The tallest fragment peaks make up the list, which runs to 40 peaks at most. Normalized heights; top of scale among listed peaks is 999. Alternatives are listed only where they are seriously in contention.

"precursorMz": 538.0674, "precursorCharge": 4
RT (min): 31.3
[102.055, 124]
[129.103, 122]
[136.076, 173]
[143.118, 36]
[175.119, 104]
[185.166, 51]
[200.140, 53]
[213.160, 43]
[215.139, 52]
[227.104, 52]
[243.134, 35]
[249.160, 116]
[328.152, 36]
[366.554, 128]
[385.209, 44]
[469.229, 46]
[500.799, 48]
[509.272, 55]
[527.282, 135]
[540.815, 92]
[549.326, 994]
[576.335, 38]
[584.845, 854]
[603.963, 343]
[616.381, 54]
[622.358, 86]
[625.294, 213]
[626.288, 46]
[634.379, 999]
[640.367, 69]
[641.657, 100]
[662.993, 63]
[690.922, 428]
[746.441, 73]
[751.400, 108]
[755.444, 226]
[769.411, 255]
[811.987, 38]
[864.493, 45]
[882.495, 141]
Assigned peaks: 175.119 is y1 +R; 616.381 is y5; 500.799 is y8++ +IRD; 549.326 is y9++ +P; 366.554 is y9+++; 584.845 is y10++ +A; 634.379 is y11++ +V; 690.922 is y12++ +I; 755.444 is y13++ +E; 811.987 is y14++ +I; 200.140 is b2 +AK; 527.282 is b5 +TPE; 640.367 is b6 +I; 769.411 is b7 +E; 385.209 is b7++; 882.495 is b8 +I; 540.815 is y9-NH3++; 576.335 is y10-NH3++; 746.441 is y13-H2O++; 509.272 is b5-H2O; 622.358 is b6-H2O; 751.400 is b7-H2O; 864.493 is b8-H2O; 185.166 is internal-IV-CO; 213.160 is internal-IV; 215.139 is internal-LT; 227.104 is internal-PE; 243.134 is internal-EI; 328.152 is internal-TPE; 469.229 is internal-PEIE; 102.055 is imm E
Interpretation: AKTPEIEIVAPIRDLNLTR, probability 0.98
Mods: none
Monoisotopic mass: 2148.2267 Da
Error: +6.4 ppm
Matched intensity: 82%
Cleavages seen: 10 of 18
Order not shown by the fragments: A1-K2, T3-E5, I12-D14, L15-T18

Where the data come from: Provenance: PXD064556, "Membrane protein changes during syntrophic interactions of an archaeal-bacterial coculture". The study covers Nitratidesulfovibrio vulgaris str. Hildenborough and Methanococcus maripaludis S2. Recorded for this sample: treatment: monoculture; material: whole cells; medium: CCMA medium, anaerobic, 37 °C; time: stationary phase. Peptides were produced with trypsin as the protease. The instrument in this experiment was Orbitrap Exploris 480; ions were fragmented by HCD.